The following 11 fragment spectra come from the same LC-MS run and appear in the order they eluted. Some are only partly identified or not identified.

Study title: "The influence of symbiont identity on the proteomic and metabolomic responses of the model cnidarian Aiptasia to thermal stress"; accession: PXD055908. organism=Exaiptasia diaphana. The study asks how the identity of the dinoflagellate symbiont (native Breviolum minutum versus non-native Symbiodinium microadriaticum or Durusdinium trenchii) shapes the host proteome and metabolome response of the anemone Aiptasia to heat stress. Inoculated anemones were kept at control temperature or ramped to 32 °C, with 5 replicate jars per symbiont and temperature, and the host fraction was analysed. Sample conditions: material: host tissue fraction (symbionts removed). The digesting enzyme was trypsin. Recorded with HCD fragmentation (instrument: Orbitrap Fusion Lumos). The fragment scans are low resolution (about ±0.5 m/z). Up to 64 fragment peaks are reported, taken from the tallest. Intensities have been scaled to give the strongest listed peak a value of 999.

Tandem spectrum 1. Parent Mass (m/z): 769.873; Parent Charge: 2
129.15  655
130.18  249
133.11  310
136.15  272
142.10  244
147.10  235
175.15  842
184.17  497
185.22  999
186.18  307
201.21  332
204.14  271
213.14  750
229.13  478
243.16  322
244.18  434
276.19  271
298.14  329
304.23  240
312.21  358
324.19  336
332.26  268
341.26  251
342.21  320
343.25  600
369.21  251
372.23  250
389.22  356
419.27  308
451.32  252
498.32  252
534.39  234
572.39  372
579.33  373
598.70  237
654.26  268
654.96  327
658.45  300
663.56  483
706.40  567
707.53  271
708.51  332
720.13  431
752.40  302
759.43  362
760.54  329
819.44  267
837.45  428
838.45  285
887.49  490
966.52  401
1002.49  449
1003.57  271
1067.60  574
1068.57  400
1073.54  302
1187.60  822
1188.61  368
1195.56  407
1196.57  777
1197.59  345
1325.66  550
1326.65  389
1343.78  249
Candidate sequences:
1. VLEETEEEKFER isolated at M+1 0.99
Modifications: none | Chemical formula: C66H104N16O26 | Matched intensity: 44% | Protein's organism: Exaiptasia diaphana | Precursor neutral mass: 1537.731 Da (M+1 peak)
Marked peaks: 175.15 [y1], 185.22 [a2], 213.14 [b2], 304.23 [y2], 324.19 [b3-H2O], 342.21 [b3], 419.27 [y6++], 451.32 [y3], 534.39 [y8++], 572.39 [b5], 579.33 [y4], 598.70 [y9++], 663.56 [y10++], 708.51 [y5], 720.13 [y11++], 819.44 [y6-H2O], 837.45 [y6], 838.45 [y6 isotope], 966.52 [y7], 1067.60 [y8], 1068.57 [y8 isotope], 1196.57 [y9], 1197.59 [y9 isotope], 1325.66 [y10], 1326.65 [y10 isotope]

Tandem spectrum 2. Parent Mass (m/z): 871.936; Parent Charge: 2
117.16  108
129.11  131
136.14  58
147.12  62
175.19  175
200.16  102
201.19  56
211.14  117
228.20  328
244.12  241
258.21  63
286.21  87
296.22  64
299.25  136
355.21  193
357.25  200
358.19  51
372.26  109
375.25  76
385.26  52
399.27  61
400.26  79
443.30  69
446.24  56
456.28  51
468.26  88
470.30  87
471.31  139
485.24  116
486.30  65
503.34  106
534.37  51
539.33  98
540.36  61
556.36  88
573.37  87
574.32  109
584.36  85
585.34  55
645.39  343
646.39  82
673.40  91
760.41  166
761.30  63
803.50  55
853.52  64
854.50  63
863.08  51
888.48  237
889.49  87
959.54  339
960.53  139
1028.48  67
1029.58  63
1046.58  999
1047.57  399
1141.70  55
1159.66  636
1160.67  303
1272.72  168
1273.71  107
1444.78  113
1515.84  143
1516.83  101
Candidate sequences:
1. VQAD(cam)LLSAQDAAGAAER 0.90
Modifications: carbamidomethylation on D4 | Chemical formula: C71H119N23O28 | Matched intensity: 73% | Precursor neutral mass: 1741.857 Da
Marked peaks: 175.19 [y1], 200.16 [a2], 211.14 [b2-NH3], 228.20 [b2], 286.21 [y2-H2O], 299.25 [b3], 357.25 [y3-H2O], 375.25 [y3], 443.30 [a4], 446.24 [y4], 471.31 [b4], 485.24 [y5-H2O], 503.34 [y5], 556.36 [a5 or y6-H2O], 574.32 [y6], 584.36 [b5], 645.39 [y7], 646.39 [y7 isotope], 760.41 [y8], 761.30 [y8 isotope], 863.08 [precursor-H2O++], 888.48 [y9], 889.49 [y9 isotope], 959.54 [y10], 960.53 [y10 isotope], 1028.48 [y11-H2O], 1046.58 [y11], 1047.57 [y11 isotope], 1159.66 [y12], 1160.67 [y12 isotope], 1272.72 [y13], 1273.71 [y13 isotope], 1444.78 [y14], 1515.84 [y15], 1516.83 [y15 isotope]

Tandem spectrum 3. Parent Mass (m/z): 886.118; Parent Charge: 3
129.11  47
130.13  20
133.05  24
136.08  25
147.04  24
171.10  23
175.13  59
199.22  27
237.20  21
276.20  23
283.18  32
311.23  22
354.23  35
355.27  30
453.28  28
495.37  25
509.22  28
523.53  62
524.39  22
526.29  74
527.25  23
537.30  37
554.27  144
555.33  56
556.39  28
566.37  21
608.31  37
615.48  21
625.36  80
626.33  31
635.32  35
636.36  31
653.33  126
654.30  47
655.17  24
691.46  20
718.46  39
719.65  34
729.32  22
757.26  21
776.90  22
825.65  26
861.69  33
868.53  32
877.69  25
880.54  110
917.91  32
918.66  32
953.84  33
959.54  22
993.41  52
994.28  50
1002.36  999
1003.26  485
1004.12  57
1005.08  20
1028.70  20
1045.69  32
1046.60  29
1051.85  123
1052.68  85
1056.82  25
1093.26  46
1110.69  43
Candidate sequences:
1. ASSGNHVPANAVIGGYDNGRPLYVAR isolated at M+1 0.85
2. none of these 0.15
Modifications: none | Chemical formula: C115H179N37O36 | Matched intensity: 45% | Precursor neutral mass: 2655.332 Da (M+1 peak)
Marked peaks: 136.08 [immonium Y], 175.13 [y1], 554.27 [b6], 555.33 [b6 isotope], 625.36 [a7], 635.32 [b7-H2O], 653.33 [b7], 654.30 [b7 isotope], 718.46 [y6], 825.65 [y15++], 1002.36 [y19++], 1045.69 [y9], 1051.85 [y20++]

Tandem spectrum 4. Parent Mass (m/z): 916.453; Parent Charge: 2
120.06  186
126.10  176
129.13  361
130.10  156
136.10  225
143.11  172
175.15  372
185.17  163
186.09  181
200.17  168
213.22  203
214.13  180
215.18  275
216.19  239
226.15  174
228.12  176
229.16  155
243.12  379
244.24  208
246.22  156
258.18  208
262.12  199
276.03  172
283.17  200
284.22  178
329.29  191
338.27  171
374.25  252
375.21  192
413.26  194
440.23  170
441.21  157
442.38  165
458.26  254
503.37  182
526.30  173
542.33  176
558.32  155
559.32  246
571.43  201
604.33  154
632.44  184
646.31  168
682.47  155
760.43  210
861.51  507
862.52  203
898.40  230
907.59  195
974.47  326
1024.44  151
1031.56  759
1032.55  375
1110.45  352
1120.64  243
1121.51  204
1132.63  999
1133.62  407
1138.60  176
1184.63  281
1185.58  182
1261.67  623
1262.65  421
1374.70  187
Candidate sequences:
1. LETNLETGLTQEE(cam)AAR 0.55
2. LETNLETGLTQE(cam)EAAR 0.05
3. none of these 0.40
Precursor neutral mass: 1830.891 Da
Marked peaks for the first candidate: 175.15 [y1], 215.18 [a2], 228.12 [y2-H2O], 243.12 [b2], 246.22 [y2], 440.23 [b4-H2O], 458.26 [b4], 503.37 [y4], 571.43 [b5], 632.44 [y5], 682.47 [b6-H2O], 760.43 [y6], 861.51 [y7], 862.52 [y7 isotope], 907.59 [precursor-H2O++], 974.47 [y8], 1031.56 [y9], 1032.55 [y9 isotope], 1132.63 [y10], 1133.62 [y10 isotope], 1261.67 [y11], 1262.65 [y11 isotope], 1374.70 [y12]

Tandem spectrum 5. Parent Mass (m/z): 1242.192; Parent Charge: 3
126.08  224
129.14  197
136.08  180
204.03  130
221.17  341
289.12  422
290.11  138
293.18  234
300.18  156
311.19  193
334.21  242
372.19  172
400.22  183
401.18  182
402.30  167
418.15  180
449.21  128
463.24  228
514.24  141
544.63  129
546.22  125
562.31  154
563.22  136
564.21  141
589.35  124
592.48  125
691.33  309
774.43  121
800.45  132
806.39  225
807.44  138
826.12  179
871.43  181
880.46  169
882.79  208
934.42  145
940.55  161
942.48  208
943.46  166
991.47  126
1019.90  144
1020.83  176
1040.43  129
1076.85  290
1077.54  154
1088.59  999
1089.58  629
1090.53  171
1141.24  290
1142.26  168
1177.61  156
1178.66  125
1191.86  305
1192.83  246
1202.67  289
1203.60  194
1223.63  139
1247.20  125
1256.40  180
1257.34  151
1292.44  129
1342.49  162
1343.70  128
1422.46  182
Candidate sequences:
1. YGLEEC(cam)QC(cam)TAETELC(cam)DIC(cam)C(cam)KNPGKDEC(cam)LAAK isolated at M+2 0.90
2. YGLEEC(cam)QC(cam)TAETELC(cam)DIC(cam)C(cam)KN(deam)PGKDEC(cam)LAAK isolated at M+1 0.10
Modifications: carbamidomethylation on C6, carbamidomethylation on C8, carbamidomethylation on C15, carbamidomethylation on C18, carbamidomethylation on C19 and carbamidomethylation on C27 | Chemical formula: C149H240N42O57S6 | Matched intensity: 54% | Protein's organism: Exaiptasia diaphana | Precursor neutral mass: 3723.554 Da (M+2 peak)
Marked peaks for the first candidate: 129.14 [y1-H2O], 136.08 [immonium Y], 221.17 [b2], 289.12 [y3], 334.21 [b3], 402.30 [y4], 463.24 [b4], 562.31 [y5], 691.33 [y6], 806.39 [y7], 807.44 [y7 isotope], 826.12 [y14++], 880.46 [b7], 934.42 [y8], 991.47 [y9], 1019.90 [y17++], 1040.43 [b8], 1076.85 [y18++], 1088.59 [y10], 1089.58 [y10 isotope], 1141.24 [y19++], 1191.86 [y20++], 1202.67 [y11], 1203.60 [y11 isotope], 1247.20 [y21-H2O++], 1256.40 [y21++], 1422.46 [y24++]

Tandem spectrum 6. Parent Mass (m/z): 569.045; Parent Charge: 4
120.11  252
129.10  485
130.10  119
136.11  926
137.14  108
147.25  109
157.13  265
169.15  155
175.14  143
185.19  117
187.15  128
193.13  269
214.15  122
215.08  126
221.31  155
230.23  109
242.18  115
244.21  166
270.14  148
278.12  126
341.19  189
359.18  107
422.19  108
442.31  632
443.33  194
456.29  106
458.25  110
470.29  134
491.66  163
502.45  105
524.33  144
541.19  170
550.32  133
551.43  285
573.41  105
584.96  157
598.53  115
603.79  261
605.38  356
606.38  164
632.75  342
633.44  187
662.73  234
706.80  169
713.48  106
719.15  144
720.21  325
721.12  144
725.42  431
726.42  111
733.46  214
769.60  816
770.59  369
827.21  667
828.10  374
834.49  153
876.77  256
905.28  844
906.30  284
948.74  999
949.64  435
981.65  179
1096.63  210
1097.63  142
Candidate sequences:
1. VGGYSGVDVDKVDFTKYPGLR isolated at M+1 0.99
Modifications: none | Chemical formula: C103H158N26O32 | Matched intensity: 60% | Protein's organism: Exaiptasia diaphana | Precursor neutral mass: 2272.151 Da (M+1 peak)
Marked peaks: 120.11 [immonium F], 129.10 [a2], 136.11 [immonium Y], 157.13 [b2], 175.14 [y1], 214.15 [b3], 359.18 [b4-H2O], 442.31 [y4], 443.33 [y4 isotope], 584.96 [y15+++], 598.53 [y10++], 605.38 [y5], 606.38 [y5 isotope], 632.75 [y17+++], 662.73 [y11++ or b19+++], 720.21 [y12++ or b14++], 725.42 [y20+++], 733.46 [y6], 769.60 [y13++], 827.21 [y14++], 876.77 [y15++], 905.28 [y16++], 948.74 [y17++], 981.65 [y8], 1096.63 [y9], 1097.63 [y9 isotope]

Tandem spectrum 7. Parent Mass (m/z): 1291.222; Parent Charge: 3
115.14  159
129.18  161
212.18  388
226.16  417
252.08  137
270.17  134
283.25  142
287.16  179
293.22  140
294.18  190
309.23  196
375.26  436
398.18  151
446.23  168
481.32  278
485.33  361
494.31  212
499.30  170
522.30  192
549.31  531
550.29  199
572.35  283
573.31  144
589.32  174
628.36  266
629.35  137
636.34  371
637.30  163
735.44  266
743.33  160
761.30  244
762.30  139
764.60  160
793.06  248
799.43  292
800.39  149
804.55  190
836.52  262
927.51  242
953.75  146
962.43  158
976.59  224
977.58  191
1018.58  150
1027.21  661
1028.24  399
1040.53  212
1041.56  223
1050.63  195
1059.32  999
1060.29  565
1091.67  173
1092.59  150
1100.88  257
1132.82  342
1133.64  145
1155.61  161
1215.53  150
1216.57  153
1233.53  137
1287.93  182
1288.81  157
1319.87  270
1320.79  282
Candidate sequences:
1. DGPQTFDSQEGAPNYFPNSFSGPC(cam)DDLKYSPSAM(ox)K isolated at M+1 0.95
Modifications: carbamidomethylation on C24 and oxidation on M34 | Chemical formula: C168H240N42O60S2 | Matched intensity: 53% | Protein's organism: Exaiptasia diaphana | Precursor neutral mass: 3870.644 Da (M+1 peak)
Marked peaks: 129.18 [y1-H2O], 252.08 [b3-H2O], 270.17 [b3], 294.18 [y2], 398.18 [b4], 481.32 [b5-H2O], 499.30 [b5], 549.31 [y5], 550.29 [y5 isotope], 628.36 [b6-H2O], 629.35 [b6-H2O isotope], 636.34 [y6], 637.30 [y6 isotope], 743.33 [b7-H2O], 761.30 [b7], 762.30 [b7 isotope], 764.60 [y13++], 793.06 [y14++], 799.43 [y7], 800.39 [y7 isotope], 836.52 [y15++], 927.51 [y8], 953.75 [y17++], 1027.21 [b19++], 1040.53 [y9], 1059.32 [y19++], 1091.67 [b20-H2O++], 1132.82 [y20++], 1155.61 [y10], 1215.53 [b12-H2O], 1216.57 [b12-NH3], 1233.53 [b12], 1319.87 [y23++]

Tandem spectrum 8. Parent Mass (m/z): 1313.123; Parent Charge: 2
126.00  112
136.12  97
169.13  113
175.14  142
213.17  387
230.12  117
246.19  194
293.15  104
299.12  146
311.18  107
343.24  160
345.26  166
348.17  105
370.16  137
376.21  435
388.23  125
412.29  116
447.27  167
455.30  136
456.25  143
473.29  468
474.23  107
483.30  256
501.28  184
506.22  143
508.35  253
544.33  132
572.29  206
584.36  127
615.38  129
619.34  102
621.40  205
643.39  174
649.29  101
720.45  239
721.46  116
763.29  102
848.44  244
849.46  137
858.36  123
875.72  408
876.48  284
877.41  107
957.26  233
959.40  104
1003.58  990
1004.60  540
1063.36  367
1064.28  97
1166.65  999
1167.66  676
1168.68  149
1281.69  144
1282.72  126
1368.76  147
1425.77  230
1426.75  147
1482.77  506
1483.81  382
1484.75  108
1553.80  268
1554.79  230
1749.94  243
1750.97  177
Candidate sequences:
1. ASN(deam)GGLPDYPVAGGSDYPGEVLYVAR 0.90
Modifications: deamidation on N3 | Chemical formula: C117H173N29O40 | Matched intensity: 68% | Protein's organism: Exaiptasia diaphana | Precursor neutral mass: 2624.231 Da
Marked peaks: 136.12 [immonium Y], 175.14 [y1], 246.19 [y2 or a3], 345.26 [y3], 370.16 [b5-H2O], 388.23 [b5], 473.29 [a6], 483.30 [b6-H2O], 501.28 [b6], 508.35 [y4], 621.40 [y5], 720.45 [y6], 721.46 [y6 isotope], 848.44 [a9], 858.36 [b9-H2O], 875.72 [y17++], 957.26 [y18++], 1003.58 [y9], 1004.60 [y9 isotope], 1063.36 [y20++], 1166.65 [y10], 1167.66 [y10 isotope], 1281.69 [y11], 1282.72 [y11 isotope], 1368.76 [y12], 1425.77 [y13], 1426.75 [y13 isotope], 1482.77 [y14], 1483.81 [y14 isotope], 1553.80 [y15], 1554.79 [y15 isotope], 1749.94 [y17], 1750.97 [y17 isotope]

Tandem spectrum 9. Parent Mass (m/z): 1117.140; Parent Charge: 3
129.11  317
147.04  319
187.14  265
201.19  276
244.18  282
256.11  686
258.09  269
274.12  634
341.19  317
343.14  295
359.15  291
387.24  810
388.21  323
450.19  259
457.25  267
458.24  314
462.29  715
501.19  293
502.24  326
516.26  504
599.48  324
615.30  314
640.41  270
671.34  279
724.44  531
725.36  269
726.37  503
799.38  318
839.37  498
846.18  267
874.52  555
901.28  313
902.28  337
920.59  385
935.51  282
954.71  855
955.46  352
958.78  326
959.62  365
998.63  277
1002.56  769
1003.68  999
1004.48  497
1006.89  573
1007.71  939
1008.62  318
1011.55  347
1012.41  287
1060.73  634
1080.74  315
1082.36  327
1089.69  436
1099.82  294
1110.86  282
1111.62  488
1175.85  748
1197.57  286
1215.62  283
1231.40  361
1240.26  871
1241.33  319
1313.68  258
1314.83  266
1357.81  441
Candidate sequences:
1. VSSTTC(cam)SFEETLVC(cam)GYTNDRSDDFDWTR isolated at M+1 0.95
Modifications: carbamidomethylation on C6 and carbamidomethylation on C14 | Chemical formula: C140H206N38O54S2 | Matched intensity: 30% | Protein's organism: Exaiptasia diaphana | Precursor neutral mass: 3348.398 Da (M+1 peak)
Marked peaks: 187.14 [b2], 258.09 [y2-H2O], 274.12 [b3], 462.29 [y3], 599.48 [y9++], 724.44 [y5], 725.36 [y5 isotope], 839.37 [y6], 846.18 [y13++], 874.52 [y14++], 954.71 [y15++], 958.78 [y23+++], 1060.73 [y17++], 1175.85 [y19++], 1197.57 [y9], 1240.26 [y20++]

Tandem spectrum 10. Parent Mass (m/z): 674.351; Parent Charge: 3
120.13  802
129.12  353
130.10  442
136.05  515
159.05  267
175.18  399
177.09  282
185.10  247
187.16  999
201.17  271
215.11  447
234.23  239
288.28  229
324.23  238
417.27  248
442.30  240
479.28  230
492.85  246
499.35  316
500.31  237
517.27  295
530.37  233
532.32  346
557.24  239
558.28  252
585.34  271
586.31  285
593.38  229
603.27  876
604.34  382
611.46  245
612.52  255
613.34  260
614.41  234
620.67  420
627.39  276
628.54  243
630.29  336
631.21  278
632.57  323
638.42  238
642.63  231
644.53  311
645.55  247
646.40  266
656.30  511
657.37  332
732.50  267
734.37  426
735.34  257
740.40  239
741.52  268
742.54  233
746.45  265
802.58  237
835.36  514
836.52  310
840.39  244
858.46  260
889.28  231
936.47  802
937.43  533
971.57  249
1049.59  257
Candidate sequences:
1. TLSDITLNLLTTMAENNR isolated at M+1 0.99
Modifications: none | Chemical formula: C84H146N24O31S | Matched intensity: 43% | Protein's organism: Exaiptasia diaphana | Precursor neutral mass: 2020.031 Da (M+1 peak)
Marked peaks: 175.18 [y1], 187.16 [a2], 215.11 [b2], 417.27 [b4], 530.37 [b5], 532.32 [y4], 585.34 [y5-H2O], 586.31 [y5-NH3], 593.38 [b11++], 603.27 [y5], 604.34 [y5 isotope], 613.34 [b6-H2O], 734.37 [y6], 735.34 [y6 isotope], 802.58 [y14++], 835.36 [y7], 836.52 [y7 isotope], 840.39 [b8-H2O], 858.46 [b8], 936.47 [y8], 937.43 [y8 isotope], 971.57 [b9], 1049.59 [y9]

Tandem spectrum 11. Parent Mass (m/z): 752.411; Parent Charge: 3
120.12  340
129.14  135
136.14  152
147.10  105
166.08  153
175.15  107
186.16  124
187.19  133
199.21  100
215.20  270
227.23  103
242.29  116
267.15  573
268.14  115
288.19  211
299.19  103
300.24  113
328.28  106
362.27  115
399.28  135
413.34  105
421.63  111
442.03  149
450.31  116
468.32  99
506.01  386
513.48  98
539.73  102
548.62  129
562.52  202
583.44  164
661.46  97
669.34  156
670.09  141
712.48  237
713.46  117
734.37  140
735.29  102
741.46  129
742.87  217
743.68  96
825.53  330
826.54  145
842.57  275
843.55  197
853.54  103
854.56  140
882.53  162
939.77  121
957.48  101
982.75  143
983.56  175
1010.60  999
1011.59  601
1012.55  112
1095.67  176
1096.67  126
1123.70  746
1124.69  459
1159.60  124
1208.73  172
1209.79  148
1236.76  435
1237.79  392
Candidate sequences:
1. IADVLTQLLQSDDPSELGIVK isolated at M+1 0.90
Modifications: none | Chemical formula: C99H168N24O35 | Matched intensity: 17% | Protein's organism: Exaiptasia diaphana | Precursor neutral mass: 2254.211 Da (M+1 peak)
Marked peaks: 129.14 [y1-H2O], 147.10 [y1], 300.24 [b3], 399.28 [b4 or y4-NH3], 548.62 [b10++], 741.46 [b7], 825.53 [y8-NH3], 826.54 [y8-NH3 isotope], 842.57 [y8], 854.56 [b8], 957.48 [y9], 1095.67 [b10], 1096.67 [b10 isotope], 1159.60 [y11]